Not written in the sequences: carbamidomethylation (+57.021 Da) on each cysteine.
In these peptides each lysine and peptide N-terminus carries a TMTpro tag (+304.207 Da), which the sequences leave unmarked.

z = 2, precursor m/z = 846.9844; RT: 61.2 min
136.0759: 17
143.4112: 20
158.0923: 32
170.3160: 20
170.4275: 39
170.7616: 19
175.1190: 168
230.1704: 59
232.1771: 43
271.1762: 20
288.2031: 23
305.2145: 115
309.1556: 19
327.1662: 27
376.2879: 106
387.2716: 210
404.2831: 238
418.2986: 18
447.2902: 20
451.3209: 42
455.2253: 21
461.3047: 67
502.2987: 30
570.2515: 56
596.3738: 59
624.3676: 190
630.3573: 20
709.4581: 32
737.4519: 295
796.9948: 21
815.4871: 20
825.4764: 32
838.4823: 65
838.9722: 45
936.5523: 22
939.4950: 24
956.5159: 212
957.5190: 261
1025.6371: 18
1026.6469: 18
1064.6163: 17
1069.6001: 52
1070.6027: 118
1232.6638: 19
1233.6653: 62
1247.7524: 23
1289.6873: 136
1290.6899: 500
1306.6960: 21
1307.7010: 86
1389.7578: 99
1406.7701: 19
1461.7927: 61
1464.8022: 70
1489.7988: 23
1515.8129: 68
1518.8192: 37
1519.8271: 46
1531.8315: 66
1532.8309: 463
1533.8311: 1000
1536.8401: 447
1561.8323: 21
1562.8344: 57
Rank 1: VGYLPTQQDVLR [0.99]
Modified residues: only the fixed ones; Bonds covered: 9 of 11; Protein's organism: Mus musculus; Order not fixed by the main ion series: P5-Q7
Interpreted peaks:
136.0759: 17 [Y immonium]
143.4112: 20 [?]
158.0923: 32 [y1-NH3]
170.3160: 20 [?]
170.4275: 39 [?]
170.7616: 19 [?]
175.1190: 168 [y1]
230.1704: 59 [?]
232.1771: 43 [?]
271.1762: 20 [y2-NH3]
288.2031: 23 [y2]
305.2145: 115 [whole tag]
309.1556: 19 [internal PTQ-H2O]
327.1662: 27 [internal PTQ]
376.2879: 106 [a1]
387.2716: 210 [y3]
404.2831: 238 [b1]
418.2986: 18 [?]
447.2902: 20 [?]
451.3209: 42 [?]
455.2253: 21 [internal PTQQ]
461.3047: 67 [b2]
502.2987: 30 [y4]
570.2515: 56 [internal PTQQD]
596.3738: 59 [a3]
624.3676: 190 [b3]
630.3573: 20 [y5]
709.4581: 32 [a4]
737.4519: 295 [b4]
796.9948: 21 [?]
815.4871: 20 [?]
825.4764: 32 [?]
838.4823: 65 [?]
838.9722: 45 [?]
936.5523: 22 [?]
939.4950: 24 [y8-NH3]
956.5159: 212 [y8]
957.5190: 261 [?]
1025.6371: 18 [?]
1026.6469: 18 [?]
1064.6163: 17 [?]
1069.6001: 52 [y9]
1070.6027: 118 [?]
1232.6638: 19 [y10]
1233.6653: 62 [?]
1247.7524: 23 [?]
1289.6873: 136 [y11]
1290.6899: 500 [?]
1306.6960: 21 [b9]
1307.7010: 86 [?]
1389.7578: 99 [?]
1406.7701: 19 [?]
1461.7927: 61 [?]
1464.8022: 70 [?]
1489.7988: 23 [?]
1515.8129: 68 [?]
1518.8192: 37 [?]
1519.8271: 46 [?]
1531.8315: 66 [?]
1532.8309: 463 [?]
1533.8311: 1000 [?]
1536.8401: 447 [?]
1561.8323: 21 [?]
1562.8344: 57 [?]

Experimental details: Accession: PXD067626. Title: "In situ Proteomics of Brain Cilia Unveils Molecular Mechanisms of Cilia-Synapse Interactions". Sample from Mus musculus. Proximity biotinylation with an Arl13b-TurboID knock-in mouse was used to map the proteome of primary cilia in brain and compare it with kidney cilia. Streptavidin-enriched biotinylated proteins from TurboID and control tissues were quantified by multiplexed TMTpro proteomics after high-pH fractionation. Recorded for this sample: extract: streptavidin-enriched biotinylated proteins; fraction: fraction 6. Digest: trypsin. Fragmentation used: HCD.